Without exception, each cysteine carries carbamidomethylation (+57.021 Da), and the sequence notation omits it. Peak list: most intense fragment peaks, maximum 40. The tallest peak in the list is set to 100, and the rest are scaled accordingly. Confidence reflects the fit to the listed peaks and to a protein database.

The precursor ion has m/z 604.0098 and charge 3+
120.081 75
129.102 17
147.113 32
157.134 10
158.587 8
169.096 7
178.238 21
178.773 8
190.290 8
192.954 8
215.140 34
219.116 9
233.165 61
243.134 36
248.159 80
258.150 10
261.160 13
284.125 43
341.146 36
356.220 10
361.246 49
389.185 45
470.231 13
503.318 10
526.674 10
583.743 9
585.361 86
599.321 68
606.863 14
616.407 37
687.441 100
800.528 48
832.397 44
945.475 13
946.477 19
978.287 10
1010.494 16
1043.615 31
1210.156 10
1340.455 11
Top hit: M(+15.99)VAAPLPADGALALAATLK
Confidence in the match: very strong
Modifications: oxidation on M1 | Elemental formula: C81H140N20O24S | Mass error: +0.3 ppm | Intensity explained: 46% | Bonds covered: 9 of 18 | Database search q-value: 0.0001 | Taxon: Trichoplusia ni
Explained peaks:
  129.102 y1-H2O
  147.113 y1
  219.116 a2
  284.125 internal PAD
  341.146 internal PADG
  361.246 y3
  389.185 b4
  503.318 y5
  599.321 b6
  616.407 y6
  687.441 y7
  800.528 y8
  1010.494 b11
  1043.615 y11

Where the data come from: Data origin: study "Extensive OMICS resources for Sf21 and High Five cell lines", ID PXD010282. Organisms in this study: Spodoptera frugiperda and Trichoplusia ni. Experimental condition: strain: High Five; material: cells; extract: tryptic peptides, high pH reversed-phase prefractionated; method: MaxQuant Andromeda peak list, HCD FTMS. Digestion was done with trypsin. Fragment m/z values are singly charged equivalents where a charge could be assigned, and as recorded otherwise.